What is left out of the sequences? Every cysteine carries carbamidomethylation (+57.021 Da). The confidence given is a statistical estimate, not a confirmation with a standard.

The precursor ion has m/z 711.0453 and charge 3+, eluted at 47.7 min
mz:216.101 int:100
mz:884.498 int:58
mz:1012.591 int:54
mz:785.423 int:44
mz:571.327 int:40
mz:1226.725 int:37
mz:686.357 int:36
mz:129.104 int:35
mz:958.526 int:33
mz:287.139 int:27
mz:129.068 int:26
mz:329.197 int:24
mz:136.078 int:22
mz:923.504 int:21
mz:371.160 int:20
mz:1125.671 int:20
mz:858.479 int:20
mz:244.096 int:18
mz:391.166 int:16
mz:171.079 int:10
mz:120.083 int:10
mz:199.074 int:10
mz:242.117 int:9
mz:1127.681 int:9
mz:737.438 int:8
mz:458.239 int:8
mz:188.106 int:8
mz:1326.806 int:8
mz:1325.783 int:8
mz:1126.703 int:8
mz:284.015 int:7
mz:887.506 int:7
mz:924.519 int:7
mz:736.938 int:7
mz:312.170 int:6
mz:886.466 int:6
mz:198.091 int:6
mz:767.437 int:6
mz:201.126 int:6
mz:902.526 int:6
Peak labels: Imm-F (120.083)
First choice: KSELEFETLKTPDIDVPK[Acetyl]
Estimated confidence: 30%
Other contenders: [Acetyl]-KSELEFETLKTPDIDVPK [25%]; KEAEELARNMAIQQELEK at M+1 [10%]; K[Acetyl]SELEFETLKTPDIDVPK [5%]; anything else [30%]
Precursor neutral mass: 2130.114 Da

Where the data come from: The sample was prepared from Homo sapiens. Protein cleavage by trypsin. Ion dissociation was performed by HCD.